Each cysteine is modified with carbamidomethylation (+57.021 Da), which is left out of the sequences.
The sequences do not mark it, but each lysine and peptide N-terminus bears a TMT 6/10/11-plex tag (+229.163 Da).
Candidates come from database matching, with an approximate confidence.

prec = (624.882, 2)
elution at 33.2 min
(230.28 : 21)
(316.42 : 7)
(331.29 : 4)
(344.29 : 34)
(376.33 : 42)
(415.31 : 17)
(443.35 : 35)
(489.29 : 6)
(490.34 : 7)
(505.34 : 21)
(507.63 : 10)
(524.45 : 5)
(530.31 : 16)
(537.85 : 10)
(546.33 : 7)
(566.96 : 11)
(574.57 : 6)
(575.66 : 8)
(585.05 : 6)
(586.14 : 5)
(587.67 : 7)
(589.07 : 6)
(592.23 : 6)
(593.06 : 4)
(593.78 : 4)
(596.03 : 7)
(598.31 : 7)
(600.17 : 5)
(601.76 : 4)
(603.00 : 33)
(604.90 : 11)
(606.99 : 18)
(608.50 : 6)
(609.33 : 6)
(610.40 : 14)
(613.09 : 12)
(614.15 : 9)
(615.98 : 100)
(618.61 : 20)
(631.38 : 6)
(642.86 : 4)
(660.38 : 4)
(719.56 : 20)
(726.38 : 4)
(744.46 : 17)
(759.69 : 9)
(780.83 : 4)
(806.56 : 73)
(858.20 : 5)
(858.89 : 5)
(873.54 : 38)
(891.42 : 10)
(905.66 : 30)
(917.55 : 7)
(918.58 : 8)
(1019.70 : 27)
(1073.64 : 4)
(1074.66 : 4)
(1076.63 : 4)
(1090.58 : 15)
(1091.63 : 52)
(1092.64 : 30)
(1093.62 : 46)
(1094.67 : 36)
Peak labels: {"376.33": "y1", "505.34": "y2", "618.61": "y3", "719.56": "y4", "806.56": "y5", "905.66": "y6", "344.29": "b1", "443.35": "b2", "530.31": "b3", "631.38": "b4", "744.46": "b5", "873.54": "b6", "415.31": "a2", "615.98": "prec-18^2+"}
Candidate sequences: {"NVSTLEK": "firm"}
Modifications: only the fixed ones
Theoretical neutral mass: 1247.7491 Da
Bonds covered: 6 of 6
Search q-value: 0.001
Species: Mus musculus
Neutral mass: 1247.749 Da
Order taken from the database: none

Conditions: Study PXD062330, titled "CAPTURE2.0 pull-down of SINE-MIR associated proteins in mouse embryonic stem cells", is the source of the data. In terms of species, the sample is from Mus musculus. CAPTURE2.0 biotin pull-down eluates digested on S-Trap micro columns, TMTsixplex labelled and pooled; nanoLC on ACQUITY BEH C18 column coupled to Orbitrap Eclipse Tribrid, LC-MS/MS. Sample conditions: strain: embryonic stem cells; material: cells; extract: CAPTURE2.0 biotin pull-down (biotinylated dCas9 with MIR-targeting sgRNAs). Digest: trypsin. Mass spectrometer Orbitrap Eclipse, fragmentation CID. Fragment m/z values are accurate only to about 0.5.